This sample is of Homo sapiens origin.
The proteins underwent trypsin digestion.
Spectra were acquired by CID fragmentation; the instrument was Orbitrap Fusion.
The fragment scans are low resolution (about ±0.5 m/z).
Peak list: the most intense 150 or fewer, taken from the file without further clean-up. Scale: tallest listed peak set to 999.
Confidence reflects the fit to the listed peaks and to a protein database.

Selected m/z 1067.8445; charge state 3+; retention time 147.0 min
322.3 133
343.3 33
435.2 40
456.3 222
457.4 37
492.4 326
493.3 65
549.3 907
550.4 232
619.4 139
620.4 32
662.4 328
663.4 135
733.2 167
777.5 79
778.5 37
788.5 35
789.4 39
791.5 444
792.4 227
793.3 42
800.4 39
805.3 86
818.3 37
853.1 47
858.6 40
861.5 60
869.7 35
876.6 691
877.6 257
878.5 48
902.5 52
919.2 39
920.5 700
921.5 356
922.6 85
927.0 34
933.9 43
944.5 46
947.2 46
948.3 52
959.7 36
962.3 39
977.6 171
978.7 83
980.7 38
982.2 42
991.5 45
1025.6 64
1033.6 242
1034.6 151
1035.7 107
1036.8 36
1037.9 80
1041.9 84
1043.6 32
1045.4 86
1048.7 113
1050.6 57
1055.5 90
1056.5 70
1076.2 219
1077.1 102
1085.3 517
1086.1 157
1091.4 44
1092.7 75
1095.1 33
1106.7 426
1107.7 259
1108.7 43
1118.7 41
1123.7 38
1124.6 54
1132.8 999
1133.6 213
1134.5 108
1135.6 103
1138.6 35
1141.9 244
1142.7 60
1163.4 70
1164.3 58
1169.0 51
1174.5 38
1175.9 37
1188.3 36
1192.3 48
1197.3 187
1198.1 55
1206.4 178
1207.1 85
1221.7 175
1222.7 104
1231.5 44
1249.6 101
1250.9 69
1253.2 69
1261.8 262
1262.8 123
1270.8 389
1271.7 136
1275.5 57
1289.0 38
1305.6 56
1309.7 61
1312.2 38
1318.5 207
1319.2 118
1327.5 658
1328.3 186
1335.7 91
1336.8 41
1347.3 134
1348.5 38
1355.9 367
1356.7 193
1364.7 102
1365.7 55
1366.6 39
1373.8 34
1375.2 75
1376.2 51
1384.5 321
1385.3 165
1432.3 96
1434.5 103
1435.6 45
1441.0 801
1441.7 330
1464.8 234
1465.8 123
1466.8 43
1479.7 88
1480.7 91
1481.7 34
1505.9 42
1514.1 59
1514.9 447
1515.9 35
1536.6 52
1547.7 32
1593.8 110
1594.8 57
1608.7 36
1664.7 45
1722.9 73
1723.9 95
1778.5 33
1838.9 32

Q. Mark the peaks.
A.
| m/z | ion |
|---|---|
| 322.3 | y2 |
| 492.4 | y4 |
| 549.3 | y5 |
| 662.4 | y6 |
| 791.5 | y7 |
| 920.5 | y8 |
| 1033.6 | y9 |
| 1249.6 | y11 |
| 1364.7 | y12 |
| 1479.7 | y13 |
| 1608.7 | y14 |
| 805.3 | y14(2+) |
| 1048.7 | y18(2+) |
| 1373.8 | y24(2+) |
| 343.3 | b1 |
| 456.3 | b2 |
| 619.4 | b3 |
| 777.5 | b5 |
| 876.6 | b6 |
| 977.6 | b7 |
| 1106.7 | b8 |
| 1221.7 | b9 |
| 1335.7 | b10 |
| 1464.8 | b11 |
| 1593.8 | b12 |
| 1722.9 | b13 |
| 1085.3 | b17(2+) |
| 1141.9 | b18(2+) |
| 1206.4 | b19(2+) |
| 1270.8 | b20(2+) |
| 1327.5 | b21(2+) |
| 1355.9 | b22(2+) |
| 1384.5 | b23(2+) |
| 1441.0 | b24(2+) |
| 902.5 | y8-H2O |
| 858.6 | b6-H2O |
| 959.7 | b7-H2O |
| 1076.2 | b17-H2O(2+) |
| 1132.8 | b18-H2O(2+) |
| 1197.3 | b19-H2O(2+) |
| 1261.8 | b20-H2O(2+) |
| 457.4 | b2 M+1 |
| 493.3 | y4 M+1 |
| 550.4 | y5 M+1 |
| 620.4 | b3 M+1 |
| 663.4 | y6 M+1 |
| 778.5 | b5 M+1 |
| 792.4 | y7 M+1 |
| 877.6 | b6 M+1 |
| 921.5 | y8 M+1 |
| 978.7 | b7 M+1 |
| 1107.7 | b8 M+1 |
| 1222.7 | b9 M+1 |
| 1336.8 | b10 M+1 |
| 1365.7 | y12 M+1 |
| 1465.8 | b11 M+1 |
| 1480.7 | y13 M+1 |
| 1594.8 | b12 M+1 |
| 1723.9 | b13 M+1 |

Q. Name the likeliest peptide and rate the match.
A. {"[+229.1629]-LIYGTVTEDNEEEDDDTLEELGGLFR": "almost certain, 99%"}

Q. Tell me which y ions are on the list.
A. y2, y4, y5, y6, y7, y8, y9, y11, y12, y13, y14, y18 and y24.

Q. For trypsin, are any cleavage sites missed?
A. Missed sites: 0.

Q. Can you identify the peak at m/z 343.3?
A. The ion observed at m/z 343.3 is b1. It represents the first residue (L), charge 1+.

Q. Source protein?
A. Ribosome biogenesis protein BMS1 homolog (BMS1, Q14692), residues 692 to 717.